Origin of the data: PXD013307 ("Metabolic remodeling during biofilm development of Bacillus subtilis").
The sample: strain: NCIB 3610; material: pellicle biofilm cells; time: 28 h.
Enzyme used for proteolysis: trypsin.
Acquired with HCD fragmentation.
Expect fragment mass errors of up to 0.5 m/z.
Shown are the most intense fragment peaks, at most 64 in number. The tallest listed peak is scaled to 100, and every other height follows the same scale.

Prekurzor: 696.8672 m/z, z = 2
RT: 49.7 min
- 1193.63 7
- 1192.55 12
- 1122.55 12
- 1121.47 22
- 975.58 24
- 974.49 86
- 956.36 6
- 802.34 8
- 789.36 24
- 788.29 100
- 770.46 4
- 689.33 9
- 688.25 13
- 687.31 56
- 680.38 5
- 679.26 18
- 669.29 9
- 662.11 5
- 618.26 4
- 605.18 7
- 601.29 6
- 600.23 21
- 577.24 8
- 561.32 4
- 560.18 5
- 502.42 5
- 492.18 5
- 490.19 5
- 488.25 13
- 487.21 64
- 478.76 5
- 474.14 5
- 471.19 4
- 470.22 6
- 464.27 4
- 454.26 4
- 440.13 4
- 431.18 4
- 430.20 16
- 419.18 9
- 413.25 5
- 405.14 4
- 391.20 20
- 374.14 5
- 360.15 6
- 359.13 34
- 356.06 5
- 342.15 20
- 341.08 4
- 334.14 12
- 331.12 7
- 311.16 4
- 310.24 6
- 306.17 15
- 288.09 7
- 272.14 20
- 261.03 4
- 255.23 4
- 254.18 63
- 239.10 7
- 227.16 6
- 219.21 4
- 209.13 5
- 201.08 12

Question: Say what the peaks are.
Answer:
y3 +PSR 359.13
y4 +A 430.20
y5 +G 487.21
y6 +L 600.23
y7 +S 687.31
y8 +T 788.29
y9 +W 974.49
y10 +F 1121.47
y11 +A 1192.55
b2 +LS 201.08
b3 +A 272.14
b4 +F 419.18
b5 +W 605.18
y3-H2O 341.08
y3-NH3 342.15
y4-NH3 413.25
y5-NH3 470.22
y7-H2O 669.29
y9-H2O 956.36
b3-H2O 254.18
a4 391.20
a5 577.24
y3 iso1 360.15
y4 iso1 431.18
y5 iso1 488.25
y6 iso1 601.29
y8 iso1 789.36
y9 iso1 975.58
y10 iso1 1122.55
y11 iso1 1193.63

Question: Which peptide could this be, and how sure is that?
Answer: LSAFWTSLGAPSR 99%